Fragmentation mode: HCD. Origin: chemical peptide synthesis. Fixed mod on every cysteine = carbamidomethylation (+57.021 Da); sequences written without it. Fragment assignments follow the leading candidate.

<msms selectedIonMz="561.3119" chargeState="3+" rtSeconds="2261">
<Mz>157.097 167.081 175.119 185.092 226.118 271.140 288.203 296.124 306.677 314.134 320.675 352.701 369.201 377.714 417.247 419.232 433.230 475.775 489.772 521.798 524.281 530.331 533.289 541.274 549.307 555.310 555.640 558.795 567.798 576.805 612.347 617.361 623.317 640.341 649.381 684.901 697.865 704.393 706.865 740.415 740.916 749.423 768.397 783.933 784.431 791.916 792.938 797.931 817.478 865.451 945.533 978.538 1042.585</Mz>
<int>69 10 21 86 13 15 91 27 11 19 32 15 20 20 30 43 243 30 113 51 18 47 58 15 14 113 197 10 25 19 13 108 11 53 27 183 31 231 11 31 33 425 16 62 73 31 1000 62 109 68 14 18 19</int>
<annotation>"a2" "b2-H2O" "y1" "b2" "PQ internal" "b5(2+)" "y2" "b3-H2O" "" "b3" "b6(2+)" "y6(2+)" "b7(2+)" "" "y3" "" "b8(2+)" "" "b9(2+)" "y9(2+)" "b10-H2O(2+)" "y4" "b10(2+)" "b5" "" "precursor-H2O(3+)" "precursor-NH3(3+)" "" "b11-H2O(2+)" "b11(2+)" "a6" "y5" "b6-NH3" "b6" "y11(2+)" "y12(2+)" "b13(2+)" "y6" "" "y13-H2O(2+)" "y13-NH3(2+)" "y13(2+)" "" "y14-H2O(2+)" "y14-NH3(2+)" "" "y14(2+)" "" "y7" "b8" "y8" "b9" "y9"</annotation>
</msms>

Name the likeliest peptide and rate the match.
PSEARVPQLSSLELR (99%)

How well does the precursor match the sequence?
Expected m/z 561.3126; deviation -1.2 ppm.